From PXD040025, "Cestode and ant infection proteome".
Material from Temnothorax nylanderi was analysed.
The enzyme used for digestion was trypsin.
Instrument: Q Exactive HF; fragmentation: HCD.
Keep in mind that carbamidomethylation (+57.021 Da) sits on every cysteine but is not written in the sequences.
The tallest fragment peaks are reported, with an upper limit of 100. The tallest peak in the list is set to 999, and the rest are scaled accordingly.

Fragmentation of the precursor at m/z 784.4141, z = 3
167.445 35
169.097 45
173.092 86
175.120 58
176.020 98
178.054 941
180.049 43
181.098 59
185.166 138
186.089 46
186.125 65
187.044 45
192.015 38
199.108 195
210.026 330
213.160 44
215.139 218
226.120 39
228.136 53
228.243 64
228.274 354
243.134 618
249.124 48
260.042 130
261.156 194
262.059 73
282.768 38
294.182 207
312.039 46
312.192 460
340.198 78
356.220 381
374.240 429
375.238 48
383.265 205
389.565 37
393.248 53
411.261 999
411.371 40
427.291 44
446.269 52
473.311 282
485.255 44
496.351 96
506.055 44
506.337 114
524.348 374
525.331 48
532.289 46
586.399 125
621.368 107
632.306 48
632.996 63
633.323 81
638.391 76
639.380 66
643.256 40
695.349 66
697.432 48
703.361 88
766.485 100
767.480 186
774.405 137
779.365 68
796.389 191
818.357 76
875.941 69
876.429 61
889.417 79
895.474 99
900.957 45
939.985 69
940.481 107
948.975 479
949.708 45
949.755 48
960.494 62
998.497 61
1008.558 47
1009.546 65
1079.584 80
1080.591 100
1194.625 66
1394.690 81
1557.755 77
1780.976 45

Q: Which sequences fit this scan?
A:
1. LELVPGGKYEADALVTYNRDK	0.99

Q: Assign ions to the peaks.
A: a2 215.139, b2 243.134, PGGK internal 340.198, b3 356.220, y4 532.289, PGGKYE internal 632.306, y11++ 633.323, y5 695.349, y6-NH3 779.365, y6 796.389, y7 895.474, y17-H2O++ 939.985, y17-NH3++ 940.481, y17++ 948.975, y18++ 998.497, y8 1008.558, y9 1079.584, y9 M+1 1080.591, y10 1194.625, y12 1394.690, y13 1557.755

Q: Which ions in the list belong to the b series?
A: b2 and b3.

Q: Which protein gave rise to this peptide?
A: Apolipophorins (LOC112453878, A0A6J1PMU0, Temnothorax curvispinosus), residues 1341 to 1361; number of other genes with the same peptide: 1.

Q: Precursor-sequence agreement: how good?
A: The calculated value is m/z 784.4129, and the resulting error is +1.5 ppm.

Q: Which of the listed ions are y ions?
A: y4, y5, y6, y7, y8, y9, y10, y11, y12, y13, y17 and y18.